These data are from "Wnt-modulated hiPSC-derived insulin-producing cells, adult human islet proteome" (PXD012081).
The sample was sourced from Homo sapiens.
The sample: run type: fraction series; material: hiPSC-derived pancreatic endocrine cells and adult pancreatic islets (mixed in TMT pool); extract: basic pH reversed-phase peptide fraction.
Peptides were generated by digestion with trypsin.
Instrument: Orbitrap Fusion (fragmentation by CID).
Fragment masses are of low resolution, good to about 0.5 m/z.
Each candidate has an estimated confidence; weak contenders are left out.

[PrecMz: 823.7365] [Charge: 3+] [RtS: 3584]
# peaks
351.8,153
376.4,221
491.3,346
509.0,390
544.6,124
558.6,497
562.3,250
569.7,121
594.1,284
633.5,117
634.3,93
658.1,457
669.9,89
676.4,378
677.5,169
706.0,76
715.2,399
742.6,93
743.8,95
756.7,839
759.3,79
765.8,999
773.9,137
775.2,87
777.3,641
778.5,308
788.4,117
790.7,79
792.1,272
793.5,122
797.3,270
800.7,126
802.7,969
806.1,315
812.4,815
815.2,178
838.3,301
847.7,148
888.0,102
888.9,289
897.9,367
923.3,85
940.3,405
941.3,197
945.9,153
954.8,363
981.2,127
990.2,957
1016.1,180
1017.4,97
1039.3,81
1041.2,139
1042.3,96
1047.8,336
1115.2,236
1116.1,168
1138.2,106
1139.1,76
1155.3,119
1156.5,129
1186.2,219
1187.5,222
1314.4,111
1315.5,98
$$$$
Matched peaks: 376.4 [y1]; 491.3 [y2]; 509.0 [b6²⁺]; 558.6 [b7²⁺]; 562.3 [y3]; 594.1 [b8²⁺]; 658.1 [b9²⁺]; 676.4 [y4]; 677.5 [y4 13C]; 706.0 [b10-H2O²⁺]; 715.2 [b10²⁺]; 759.3 [y5-H2O]; 765.8 [b11²⁺]; 777.3 [y5]; 778.5 [y5 13C]; 792.1 [y12²⁺]; 897.9 [b13²⁺]; 923.3 [y6-NH3]; 940.3 [y6]; 941.3 [y6 13C]; 954.8 [b14²⁺]; 990.2 [b15²⁺]; 1041.2 [y7]; 1042.3 [y7 13C]; 1047.8 [b16²⁺]; 1314.4 [b9]; 1315.5 [b9 13C]
Ranked matches:
1. (+229.16)-HEDFEEVAQNTYTNADK(+229.16)	0.99
Mods: a TMT 6/10/11-plex tag on the N-terminus and a TMT 6/10/11-plex tag on K17; Elemental formula: C101[13C]8H163N25[15N]2O38; Residues the ladder does not order: H1-E5